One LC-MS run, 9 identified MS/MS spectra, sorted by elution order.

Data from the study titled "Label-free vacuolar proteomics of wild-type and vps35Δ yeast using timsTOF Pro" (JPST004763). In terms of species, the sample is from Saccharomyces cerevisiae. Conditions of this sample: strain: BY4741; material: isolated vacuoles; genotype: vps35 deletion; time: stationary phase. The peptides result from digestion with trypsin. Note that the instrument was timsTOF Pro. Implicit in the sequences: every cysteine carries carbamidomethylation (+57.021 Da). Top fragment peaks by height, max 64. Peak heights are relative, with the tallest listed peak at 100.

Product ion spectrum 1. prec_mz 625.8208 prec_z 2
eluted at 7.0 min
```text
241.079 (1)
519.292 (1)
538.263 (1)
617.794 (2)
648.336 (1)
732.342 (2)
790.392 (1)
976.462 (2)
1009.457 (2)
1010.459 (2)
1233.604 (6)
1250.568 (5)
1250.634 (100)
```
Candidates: {"KINYEQEAQK": 0.90}
Modified residues: none
Explained intensity: 87%
From protein: Chromatin structure-remodeling complex protein RSC8 (RSC8, P43609)
Residues: 55-64
Organism: Saccharomyces cerevisiae
Measured neutral mass: 1249.627 Da
Fragment assignments:
```text
241.079 (1) ?
519.292 (1) b4
538.263 (1) ?
617.794 (2) ?
648.336 (1) b5
732.342 (2) y6
790.392 (1) ?
976.462 (2) b8
1009.457 (2) y8
1010.459 (2) y8 M+1
1233.604 (6) ?
1250.568 (5) ?
1250.634 (100) precursor
```

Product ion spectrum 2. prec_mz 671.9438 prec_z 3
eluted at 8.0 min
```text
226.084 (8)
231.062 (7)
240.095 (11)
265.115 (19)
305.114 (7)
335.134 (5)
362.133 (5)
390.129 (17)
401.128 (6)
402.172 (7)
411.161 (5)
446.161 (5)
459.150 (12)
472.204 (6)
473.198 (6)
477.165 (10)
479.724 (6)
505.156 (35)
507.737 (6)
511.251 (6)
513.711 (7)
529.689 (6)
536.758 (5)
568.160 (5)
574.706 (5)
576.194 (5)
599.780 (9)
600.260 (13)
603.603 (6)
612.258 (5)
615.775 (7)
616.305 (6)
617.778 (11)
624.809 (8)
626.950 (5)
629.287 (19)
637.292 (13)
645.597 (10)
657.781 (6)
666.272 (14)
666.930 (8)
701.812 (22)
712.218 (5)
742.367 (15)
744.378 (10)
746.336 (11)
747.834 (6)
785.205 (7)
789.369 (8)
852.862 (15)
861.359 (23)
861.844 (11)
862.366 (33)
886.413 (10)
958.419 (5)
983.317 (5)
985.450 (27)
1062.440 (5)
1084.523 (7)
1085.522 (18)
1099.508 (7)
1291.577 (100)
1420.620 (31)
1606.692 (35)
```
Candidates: {"EYDDAEGNYASHYNHTK": 0.90}
Modified residues: none
Explained intensity: 46%
From protein: Ubiquitin carboxyl-terminal hydrolase 1 (UBP1, P25037)
Residues: 560-576
Organism: Saccharomyces cerevisiae
Measured neutral mass: 2012.810 Da
Fragment assignments:
```text
226.084 (8) ?
231.062 (7) internal DD
240.095 (11) ?
265.115 (19) a2
305.114 (7) ?
335.134 (5) internal GNY
362.133 (5) ?
390.129 (17) b3-18
401.128 (6) ?
402.172 (7) ?
411.161 (5) ?
446.161 (5) ?
459.150 (12) ?
472.204 (6) ?
473.198 (6) ?
477.165 (10) ?
479.724 (6) ?
505.156 (35) b4-18
507.737 (6) ?
511.251 (6) ?
513.711 (7) ?
529.689 (6) ?
536.758 (5) ?
568.160 (5) ?
574.706 (5) ?
576.194 (5) b5-18
599.780 (9) ?
600.260 (13) ?
603.603 (6) ?
612.258 (5) ?
615.775 (7) ?
616.305 (6) ?
617.778 (11) y10^2
624.809 (8) ?
626.950 (5) ?
629.287 (19) ?
637.292 (13) y11-18^2
645.597 (10) ?
657.781 (6) ?
666.272 (14) precursor-17^3
666.930 (8) ?
701.812 (22) y12-18^2
712.218 (5) ?
742.367 (15) ?
744.378 (10) ?
746.336 (11) y13^2
747.834 (6) ?
785.205 (7) ?
789.369 (8) ?
852.862 (15) ?
861.359 (23) y15^2
861.844 (11) ?
862.366 (33) ?
886.413 (10) y7
958.419 (5) ?
983.317 (5) ?
985.450 (27) ?
1062.440 (5) ?
1084.523 (7) ?
1085.522 (18) ?
1099.508 (7) ?
1291.577 (100) y11
1420.620 (31) y12
1606.692 (35) y14
```

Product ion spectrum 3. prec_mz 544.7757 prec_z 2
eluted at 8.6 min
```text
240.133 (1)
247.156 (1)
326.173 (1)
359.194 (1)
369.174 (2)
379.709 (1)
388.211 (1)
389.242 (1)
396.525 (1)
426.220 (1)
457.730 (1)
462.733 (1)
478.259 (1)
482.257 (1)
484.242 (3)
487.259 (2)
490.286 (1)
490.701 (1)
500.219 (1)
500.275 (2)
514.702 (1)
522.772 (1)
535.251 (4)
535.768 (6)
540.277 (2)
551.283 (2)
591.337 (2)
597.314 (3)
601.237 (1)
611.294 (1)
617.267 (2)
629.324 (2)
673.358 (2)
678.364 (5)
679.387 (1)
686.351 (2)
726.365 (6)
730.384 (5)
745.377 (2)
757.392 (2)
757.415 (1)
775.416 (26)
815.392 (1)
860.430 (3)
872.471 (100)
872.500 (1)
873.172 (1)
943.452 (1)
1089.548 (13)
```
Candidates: {"DTPPSTTIEK": 0.99}
Modified residues: none
Explained intensity: 66%
From protein: Autophagy-related protein 27 (ATG27, P46989)
Residues: 45-54
Organism: Saccharomyces cerevisiae
Measured neutral mass: 1087.537 Da
Fragment assignments:
```text
240.133 (1) ?
247.156 (1) ?
326.173 (1) ?
359.194 (1) ?
369.174 (2) ?
379.709 (1) ?
388.211 (1) y7^2
389.242 (1) y3
396.525 (1) ?
426.220 (1) ?
457.730 (1) ?
462.733 (1) ?
478.259 (1) y9-18^2
482.257 (1) ?
484.242 (3) internal PPSTT
487.259 (2) y9^2
490.286 (1) y4
490.701 (1) ?
500.219 (1) ?
500.275 (2) ?
514.702 (1) ?
522.772 (1) ?
535.251 (4) ?
535.768 (6) precursor-18^2
540.277 (2) ?
551.283 (2) ?
591.337 (2) y5
597.314 (3) ?
601.237 (1) ?
611.294 (1) ?
617.267 (2) ?
629.324 (2) ?
673.358 (2) ?
678.364 (5) y6
679.387 (1) ?
686.351 (2) ?
726.365 (6) ?
730.384 (5) ?
745.377 (2) ?
757.392 (2) ?
757.415 (1) y7-18
775.416 (26) y7
815.392 (1) ?
860.430 (3) ?
872.471 (100) y8
872.500 (1) ?
873.172 (1) ?
943.452 (1) ?
1089.548 (13) ?
```

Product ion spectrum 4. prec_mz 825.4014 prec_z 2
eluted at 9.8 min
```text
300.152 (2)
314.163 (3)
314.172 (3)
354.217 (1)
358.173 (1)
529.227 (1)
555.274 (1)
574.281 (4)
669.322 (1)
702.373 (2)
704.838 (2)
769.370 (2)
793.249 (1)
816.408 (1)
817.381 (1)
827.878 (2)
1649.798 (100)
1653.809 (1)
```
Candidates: {"IEAIDEYNKPNSEK": 0.90}
Modified residues: none
Explained intensity: 84%
From protein: ISWI chromatin-remodeling complex ATPase ISW2 (ISW2, Q08773)
Residues: 546-559
Organism: Saccharomyces cerevisiae
Measured neutral mass: 1648.788 Da
Fragment assignments:
```text
300.152 (2) ?
314.163 (3) ?
314.172 (3) b3
354.217 (1) ?
358.173 (1) ?
529.227 (1) ?
555.274 (1) ?
574.281 (4) y5
669.322 (1) ?
702.373 (2) y6
704.838 (2) ?
769.370 (2) ?
793.249 (1) ?
816.408 (1) y7
817.381 (1) ?
827.878 (2) ?
1649.798 (100) precursor
1653.809 (1) ?
```

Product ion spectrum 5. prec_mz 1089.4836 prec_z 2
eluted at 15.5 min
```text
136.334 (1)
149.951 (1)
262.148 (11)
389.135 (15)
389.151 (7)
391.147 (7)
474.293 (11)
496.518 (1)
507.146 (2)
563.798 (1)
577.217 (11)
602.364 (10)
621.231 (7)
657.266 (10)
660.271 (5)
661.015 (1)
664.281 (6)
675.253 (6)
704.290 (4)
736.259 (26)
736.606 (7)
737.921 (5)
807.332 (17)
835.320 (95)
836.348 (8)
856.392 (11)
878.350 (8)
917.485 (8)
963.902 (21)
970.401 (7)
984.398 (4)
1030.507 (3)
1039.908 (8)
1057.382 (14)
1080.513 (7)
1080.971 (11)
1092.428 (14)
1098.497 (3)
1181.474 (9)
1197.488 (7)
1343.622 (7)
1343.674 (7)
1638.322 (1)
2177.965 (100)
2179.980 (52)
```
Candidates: {"MVCETDVPSEDDPTQLVSR": 0.90}
Modified residues: only the fixed ones
Explained intensity: 35%
From protein: DNA-directed RNA polymerase II subunit RPB1 (RPO21, P04050)
Residues: 146-164
Organism: Saccharomyces cerevisiae
Measured neutral mass: 2176.953 Da
Fragment assignments:
```text
136.334 (1) ?
149.951 (1) ?
262.148 (11) y2
389.135 (15) ?
389.151 (7) ?
391.147 (7) b3
474.293 (11) y4
496.518 (1) ?
507.146 (2) ?
563.798 (1) ?
577.217 (11) ?
602.364 (10) y5
621.231 (7) b5
657.266 (10) ?
660.271 (5) ?
661.015 (1) ?
664.281 (6) ?
675.253 (6) ?
704.290 (4) ?
736.259 (26) b6
736.606 (7) ?
737.921 (5) ?
807.332 (17) a7
835.320 (95) b7
836.348 (8) ?
856.392 (11) ?
878.350 (8) ?
917.485 (8) ?
963.902 (21) ?
970.401 (7) ?
984.398 (4) ?
1030.507 (3) y9
1039.908 (8) ?
1057.382 (14) ?
1080.513 (7) ?
1080.971 (11) precursor-17^2
1092.428 (14) ?
1098.497 (3) ?
1181.474 (9) ?
1197.488 (7) ?
1343.622 (7) y12
1343.674 (7) ?
1638.322 (1) ?
2177.965 (100) ?
2179.980 (52) ?
```

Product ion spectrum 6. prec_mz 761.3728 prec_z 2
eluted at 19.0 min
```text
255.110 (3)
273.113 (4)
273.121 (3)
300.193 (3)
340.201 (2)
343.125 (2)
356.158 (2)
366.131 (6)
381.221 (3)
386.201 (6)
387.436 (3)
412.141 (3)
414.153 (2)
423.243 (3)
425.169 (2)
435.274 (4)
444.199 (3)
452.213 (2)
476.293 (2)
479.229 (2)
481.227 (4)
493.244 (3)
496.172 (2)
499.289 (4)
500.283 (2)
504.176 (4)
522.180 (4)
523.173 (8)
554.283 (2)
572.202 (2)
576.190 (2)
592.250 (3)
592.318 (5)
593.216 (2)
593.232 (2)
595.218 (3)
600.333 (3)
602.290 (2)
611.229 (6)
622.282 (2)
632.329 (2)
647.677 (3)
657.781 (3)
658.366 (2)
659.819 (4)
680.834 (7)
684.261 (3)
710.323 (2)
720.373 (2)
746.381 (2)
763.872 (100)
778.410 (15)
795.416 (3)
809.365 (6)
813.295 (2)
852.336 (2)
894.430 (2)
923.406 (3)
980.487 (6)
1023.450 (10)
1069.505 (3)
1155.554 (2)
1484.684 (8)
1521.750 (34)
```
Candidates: {"GSQLLTNWENMTK": 0.90}
Modified residues: none
Explained intensity: 11%
From protein: CTP synthase 2 (URA8, P38627)
Residues: 283-295
Organism: Saccharomyces cerevisiae
Measured neutral mass: 1520.731 Da
Fragment assignments:
```text
255.110 (3) b3-18
273.113 (4) ?
273.121 (3) b3
300.193 (3) ?
340.201 (2) ?
343.125 (2) ?
356.158 (2) ?
366.131 (6) ?
381.221 (3) ?
386.201 (6) b4
387.436 (3) ?
412.141 (3) ?
414.153 (2) ?
423.243 (3) ?
425.169 (2) ?
435.274 (4) ?
444.199 (3) ?
452.213 (2) ?
476.293 (2) ?
479.229 (2) ?
481.227 (4) ?
493.244 (3) y4
496.172 (2) ?
499.289 (4) b5
500.283 (2) ?
504.176 (4) ?
522.180 (4) ?
523.173 (8) ?
554.283 (2) ?
572.202 (2) ?
576.190 (2) ?
592.250 (3) ?
592.318 (5) ?
593.216 (2) ?
593.232 (2) ?
595.218 (3) ?
600.333 (3) b6
602.290 (2) ?
611.229 (6) ?
622.282 (2) y5
632.329 (2) ?
647.677 (3) ?
657.781 (3) ?
658.366 (2) ?
659.819 (4) ?
680.834 (7) y11-17^2
684.261 (3) ?
710.323 (2) ?
720.373 (2) ?
746.381 (2) ?
763.872 (100) ?
778.410 (15) ?
795.416 (3) ?
809.365 (6) ?
813.295 (2) ?
852.336 (2) ?
894.430 (2) ?
923.406 (3) ?
980.487 (6) ?
1023.450 (10) y8
1069.505 (3) ?
1155.554 (2) ?
1484.684 (8) ?
1521.750 (34) ?
```
Probable co-eluting peptide: SDYSSAMSVLSNMK (2+), giving b3 at 366.13; y4 at 479.23; b6 at 611.23; y7 at 778.41; y9 at 980.49

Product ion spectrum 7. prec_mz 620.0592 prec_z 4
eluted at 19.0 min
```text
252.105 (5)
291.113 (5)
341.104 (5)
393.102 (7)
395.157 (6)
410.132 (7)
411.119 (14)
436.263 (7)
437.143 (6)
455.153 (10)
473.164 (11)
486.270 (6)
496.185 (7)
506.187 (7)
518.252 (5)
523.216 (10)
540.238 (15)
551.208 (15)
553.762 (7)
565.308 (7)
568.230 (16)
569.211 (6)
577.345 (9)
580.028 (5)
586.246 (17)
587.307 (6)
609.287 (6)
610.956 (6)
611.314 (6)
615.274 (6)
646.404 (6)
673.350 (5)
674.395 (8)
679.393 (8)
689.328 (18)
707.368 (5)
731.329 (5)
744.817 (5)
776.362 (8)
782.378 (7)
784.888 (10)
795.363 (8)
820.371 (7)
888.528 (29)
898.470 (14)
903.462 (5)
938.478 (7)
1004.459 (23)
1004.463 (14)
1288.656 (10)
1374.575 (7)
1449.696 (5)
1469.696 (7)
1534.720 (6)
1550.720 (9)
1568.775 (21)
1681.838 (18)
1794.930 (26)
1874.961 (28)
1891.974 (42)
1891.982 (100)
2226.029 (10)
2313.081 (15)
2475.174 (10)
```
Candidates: {"ENDNIPLLVNHLTPSMNYQHK": 0.90}
Modified residues: none
Explained intensity: 47%
From protein: Transmembrane 9 superfamily member 1 (EMP70, P32802)
Residues: 35-55
Organism: Saccharomyces cerevisiae
Measured neutral mass: 2476.208 Da
Fragment assignments:
```text
252.105 (5) ?
291.113 (5) ?
341.104 (5) b3-18
393.102 (7) ?
395.157 (6) ?
410.132 (7) ?
411.119 (14) ?
436.263 (7) ?
437.143 (6) ?
455.153 (10) b4-18
473.164 (11) b4
486.270 (6) ?
496.185 (7) internal SMNY
506.187 (7) ?
518.252 (5) ?
523.216 (10) ?
540.238 (15) ?
551.208 (15) ?
553.762 (7) ?
565.308 (7) ?
568.230 (16) b5-18
569.211 (6) b5-17
577.345 (9) ?
580.028 (5) ?
586.246 (17) b5
587.307 (6) ?
609.287 (6) ?
610.956 (6) ?
611.314 (6) ?
615.274 (6) ?
646.404 (6) ?
673.350 (5) ?
674.395 (8) internal PLLVNH
679.393 (8) ?
689.328 (18) y5
707.368 (5) ?
731.329 (5) ?
744.817 (5) ?
776.362 (8) y13-17^2
782.378 (7) ?
784.888 (10) y13^2
795.363 (8) ?
820.371 (7) y6
888.528 (29) ?
898.470 (14) ?
903.462 (5) ?
938.478 (7) ?
1004.459 (23) ?
1004.463 (14) y8
1288.656 (10) ?
1374.575 (7) ?
1449.696 (5) ?
1469.696 (7) y12
1534.720 (6) ?
1550.720 (9) ?
1568.775 (21) y13
1681.838 (18) y14
1794.930 (26) y15
1874.961 (28) y16-17
1891.974 (42) ?
1891.982 (100) y16
2226.029 (10) ?
2313.081 (15) b20-18
2475.174 (10) ?
```

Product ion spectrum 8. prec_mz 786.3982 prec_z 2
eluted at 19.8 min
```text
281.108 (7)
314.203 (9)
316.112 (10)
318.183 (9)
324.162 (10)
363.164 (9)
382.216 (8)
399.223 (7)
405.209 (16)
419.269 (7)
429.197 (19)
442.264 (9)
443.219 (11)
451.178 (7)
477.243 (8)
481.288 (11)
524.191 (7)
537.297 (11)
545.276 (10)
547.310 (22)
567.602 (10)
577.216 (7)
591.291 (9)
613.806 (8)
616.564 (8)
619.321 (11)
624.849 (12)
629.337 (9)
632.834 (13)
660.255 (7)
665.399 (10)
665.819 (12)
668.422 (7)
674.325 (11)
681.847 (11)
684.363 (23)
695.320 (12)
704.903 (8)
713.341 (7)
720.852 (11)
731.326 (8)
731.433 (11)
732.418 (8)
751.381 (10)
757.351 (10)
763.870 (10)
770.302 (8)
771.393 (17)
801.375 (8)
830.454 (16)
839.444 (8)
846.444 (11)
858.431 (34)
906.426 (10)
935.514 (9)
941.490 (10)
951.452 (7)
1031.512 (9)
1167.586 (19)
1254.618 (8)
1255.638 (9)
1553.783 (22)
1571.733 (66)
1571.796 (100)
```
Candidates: {"GFISGTYDAIEGTIK": 0.90}
Modified residues: none
Explained intensity: 27%
From protein: Oxysterol-binding protein homolog 7 (OSH7, P38755)
Residues: 257-271
Organism: Saccharomyces cerevisiae
Measured neutral mass: 1570.782 Da
Fragment assignments:
```text
281.108 (7) ?
314.203 (9) ?
316.112 (10) ?
318.183 (9) b3
324.162 (10) ?
363.164 (9) ?
382.216 (8) ?
399.223 (7) ?
405.209 (16) b4
419.269 (7) ?
429.197 (19) ?
442.264 (9) ?
443.219 (11) ?
451.178 (7) ?
477.243 (8) ?
481.288 (11) ?
524.191 (7) ?
537.297 (11) ?
545.276 (10) b6-18
547.310 (22) y5
567.602 (10) ?
577.216 (7) ?
591.291 (9) ?
613.806 (8) ?
616.564 (8) ?
619.321 (11) ?
624.849 (12) ?
629.337 (9) ?
632.834 (13) ?
660.255 (7) ?
665.399 (10) ?
665.819 (12) ?
668.422 (7) ?
674.325 (11) ?
681.847 (11) ?
684.363 (23) y13^2
695.320 (12) ?
704.903 (8) ?
713.341 (7) ?
720.852 (11) ?
731.326 (8) ?
731.433 (11) y7
732.418 (8) ?
751.381 (10) ?
757.351 (10) ?
763.870 (10) ?
770.302 (8) ?
771.393 (17) ?
801.375 (8) ?
830.454 (16) ?
839.444 (8) ?
846.444 (11) y8
858.431 (34) ?
906.426 (10) ?
935.514 (9) ?
941.490 (10) ?
951.452 (7) ?
1031.512 (9) ?
1167.586 (19) y11
1254.618 (8) y12
1255.638 (9) ?
1553.783 (22) ?
1571.733 (66) ?
1571.796 (100) precursor
```

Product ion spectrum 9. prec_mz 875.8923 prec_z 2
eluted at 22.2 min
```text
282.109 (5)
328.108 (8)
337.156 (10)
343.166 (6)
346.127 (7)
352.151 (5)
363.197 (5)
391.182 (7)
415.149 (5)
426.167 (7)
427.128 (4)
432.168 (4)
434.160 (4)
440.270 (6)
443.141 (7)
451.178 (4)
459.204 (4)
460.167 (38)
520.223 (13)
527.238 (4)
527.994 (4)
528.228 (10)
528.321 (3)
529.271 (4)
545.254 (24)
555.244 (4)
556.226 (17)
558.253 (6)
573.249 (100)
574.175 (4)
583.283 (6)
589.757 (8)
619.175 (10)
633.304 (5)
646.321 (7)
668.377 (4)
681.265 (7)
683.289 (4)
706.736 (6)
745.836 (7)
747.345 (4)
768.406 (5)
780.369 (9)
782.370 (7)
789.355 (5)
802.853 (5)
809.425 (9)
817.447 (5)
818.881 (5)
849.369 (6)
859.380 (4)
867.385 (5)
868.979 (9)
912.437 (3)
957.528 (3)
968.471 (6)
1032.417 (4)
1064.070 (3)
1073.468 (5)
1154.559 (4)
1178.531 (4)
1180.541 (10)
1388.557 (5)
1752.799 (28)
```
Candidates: {"DTENLPDWFLEDEK": 0.99}
Modified residues: none
Explained intensity: 48%
From protein: 27S pre-rRNA (guanosine(2922)-2'-O)-methyltransferase (SPB1, P25582)
Residues: 691-704
Organism: Saccharomyces cerevisiae
Measured neutral mass: 1749.770 Da
Fragment assignments:
```text
282.109 (5) ?
328.108 (8) b3-18
337.156 (10) ?
343.166 (6) ?
346.127 (7) b3
352.151 (5) ?
363.197 (5) ?
391.182 (7) y3
415.149 (5) ?
426.167 (7) ?
427.128 (4) ?
432.168 (4) a4
434.160 (4) ?
440.270 (6) ?
443.141 (7) b4-17
451.178 (4) ?
459.204 (4) ?
460.167 (38) b4
520.223 (13) y4
527.238 (4) ?
527.994 (4) ?
528.228 (10) ?
528.321 (3) ?
529.271 (4) ?
545.254 (24) a5
555.244 (4) b5-18
556.226 (17) b5-17
558.253 (6) ?
573.249 (100) b5
574.175 (4) ?
583.283 (6) ?
589.757 (8) ?
619.175 (10) ?
633.304 (5) y5
646.321 (7) y10^2
668.377 (4) ?
681.265 (7) ?
683.289 (4) ?
706.736 (6) ?
745.836 (7) ?
747.345 (4) ?
768.406 (5) ?
780.369 (9) y6
782.370 (7) ?
789.355 (5) ?
802.853 (5) ?
809.425 (9) ?
817.447 (5) ?
818.881 (5) ?
849.369 (6) ?
859.380 (4) ?
867.385 (5) precursor-17^2
868.979 (9) ?
912.437 (3) ?
957.528 (3) ?
968.471 (6) ?
1032.417 (4) ?
1064.070 (3) ?
1073.468 (5) ?
1154.559 (4) ?
1178.531 (4) y9
1180.541 (10) ?
1388.557 (5) ?
1752.799 (28) ?
```